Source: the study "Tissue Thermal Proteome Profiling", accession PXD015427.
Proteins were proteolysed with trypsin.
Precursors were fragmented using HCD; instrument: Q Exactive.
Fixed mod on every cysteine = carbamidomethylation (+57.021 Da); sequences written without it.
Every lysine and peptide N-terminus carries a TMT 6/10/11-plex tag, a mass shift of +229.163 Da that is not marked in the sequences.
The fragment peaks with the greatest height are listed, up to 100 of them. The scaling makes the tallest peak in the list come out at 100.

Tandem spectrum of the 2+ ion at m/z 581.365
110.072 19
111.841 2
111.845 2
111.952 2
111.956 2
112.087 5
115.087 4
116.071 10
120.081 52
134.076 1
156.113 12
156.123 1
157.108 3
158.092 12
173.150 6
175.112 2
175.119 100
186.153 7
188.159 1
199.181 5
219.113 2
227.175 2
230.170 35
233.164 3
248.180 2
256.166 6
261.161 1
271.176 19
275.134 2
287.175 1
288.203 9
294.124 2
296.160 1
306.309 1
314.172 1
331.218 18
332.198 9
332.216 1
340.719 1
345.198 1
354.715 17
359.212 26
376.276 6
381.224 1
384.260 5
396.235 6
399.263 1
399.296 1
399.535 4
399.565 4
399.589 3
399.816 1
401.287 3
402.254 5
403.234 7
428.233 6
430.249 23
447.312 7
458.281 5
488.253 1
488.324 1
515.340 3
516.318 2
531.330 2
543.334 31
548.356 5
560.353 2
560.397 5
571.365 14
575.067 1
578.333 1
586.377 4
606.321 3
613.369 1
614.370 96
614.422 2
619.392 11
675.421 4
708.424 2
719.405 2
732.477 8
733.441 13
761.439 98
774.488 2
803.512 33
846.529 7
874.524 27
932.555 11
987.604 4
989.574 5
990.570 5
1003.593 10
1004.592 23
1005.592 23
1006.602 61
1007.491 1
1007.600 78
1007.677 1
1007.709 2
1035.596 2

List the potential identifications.
EALAFIIR [0.99]

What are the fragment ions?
{"immonium R-NH3": 112.087, "immonium F": 120.081, "y1-H2O+": 157.108, "y1-NH3+": 158.092, "y1+": 175.119, "internal II-CO": 199.181, "internal AF": 219.113, "internal II": 227.175, "intact tag": 230.170, "internal FI-CO": 233.164, "internal ALA": 256.166, "internal FI": 261.161, "y2-NH3+": 271.176, "y2+": 288.203, "a1+": 331.218, "internal LAF": 332.198, "b1+": 359.212, "y3-NH3+": 384.260, "y3+": 401.287, "internal ALAF": 403.234, "b2+": 430.249, "a3+": 515.340, "y4-NH3+": 531.330, "b3+": 543.334, "y4+": 548.356, "a4+": 586.377, "b4+": 614.370, "y5+": 619.392, "y6+": 732.477, "a5+": 733.441, "b5+": 761.439, "y7+": 803.512, "a6+": 846.529, "b6+": 874.524, "b7+": 987.604}
Apparently also in the isolation window: EVLHM(+15.99)LVDLAK (3+, m/z 581.35): y1+ 376.276, y2+ 447.312, b2+ 458.281, y3+ 560.397, b3+ 571.365, y4+ 675.421, b4+ 708.424, y5+ 774.488